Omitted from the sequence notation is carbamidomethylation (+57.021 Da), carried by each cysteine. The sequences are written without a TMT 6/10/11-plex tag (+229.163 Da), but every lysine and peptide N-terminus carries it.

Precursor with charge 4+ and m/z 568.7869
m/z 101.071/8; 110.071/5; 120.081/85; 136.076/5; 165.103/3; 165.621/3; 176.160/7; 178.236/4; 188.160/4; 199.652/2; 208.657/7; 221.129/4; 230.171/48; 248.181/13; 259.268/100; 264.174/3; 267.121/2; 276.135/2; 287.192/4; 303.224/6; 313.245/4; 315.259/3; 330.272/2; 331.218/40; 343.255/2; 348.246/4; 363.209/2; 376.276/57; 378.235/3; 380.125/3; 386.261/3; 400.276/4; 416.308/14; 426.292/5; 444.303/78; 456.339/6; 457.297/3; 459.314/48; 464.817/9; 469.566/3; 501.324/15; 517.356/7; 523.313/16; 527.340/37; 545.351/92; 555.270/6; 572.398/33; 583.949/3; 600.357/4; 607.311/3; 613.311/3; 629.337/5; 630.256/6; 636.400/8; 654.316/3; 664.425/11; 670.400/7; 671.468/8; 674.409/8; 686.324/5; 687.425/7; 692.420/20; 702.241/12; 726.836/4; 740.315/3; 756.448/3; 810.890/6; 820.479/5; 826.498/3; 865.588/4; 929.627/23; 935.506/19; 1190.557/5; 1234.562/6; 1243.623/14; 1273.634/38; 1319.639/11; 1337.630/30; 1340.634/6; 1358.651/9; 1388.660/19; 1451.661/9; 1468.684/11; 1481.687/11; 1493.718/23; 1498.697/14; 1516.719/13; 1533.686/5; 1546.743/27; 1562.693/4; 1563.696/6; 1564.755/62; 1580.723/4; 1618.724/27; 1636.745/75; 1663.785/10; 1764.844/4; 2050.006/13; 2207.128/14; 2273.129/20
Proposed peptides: {"TITFQDFNLSSDLM(ox)K plus a calcium ion in place of two protons (+37.947 Da), site not determined": "90%"}
Protein match: DEAD-box ATP-dependent RNA helicase CshA (cshA, P96614)
Species: Bacillus subtilis
Fragment matches: immonium Q = 101.071 | immonium F = 120.081 | whole tag = 230.171 | int FQ = 276.135 | a1 = 303.224 | b1 = 331.218 | y1 = 376.276 | a2 = 416.308 | b2-H2O = 426.292 | b2 = 444.303 | y2-CH4SO = 459.314 | a3 = 517.356 | y2 = 523.313 | b3-H2O = 527.340 | b3 = 545.351 | y3-CH4SO = 572.398 | y3 = 636.400 | a4 = 664.425 | b4-H2O = 674.409 | b4 = 692.420 | y10 2+ = 726.836 | b5 = 820.479 | b6 = 935.506 | y8 = 1190.557 | y9-CH4SO = 1273.634 | y9 = 1337.630 | y10-CH4SO = 1388.660 | y11-CH4SO = 1516.719 | y11-NH3 = 1563.696 | y11 = 1580.723 | b12-H2O = 1618.724 | b12 = 1636.745 | y12-CH4SO = 1663.785 | y13-CH4SO = 1764.844

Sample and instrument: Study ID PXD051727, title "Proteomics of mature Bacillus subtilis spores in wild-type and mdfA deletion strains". Sampled organism(s): Bacillus subtilis PY79. Digestion protease: trypsin. Which instrument? Orbitrap Fusion.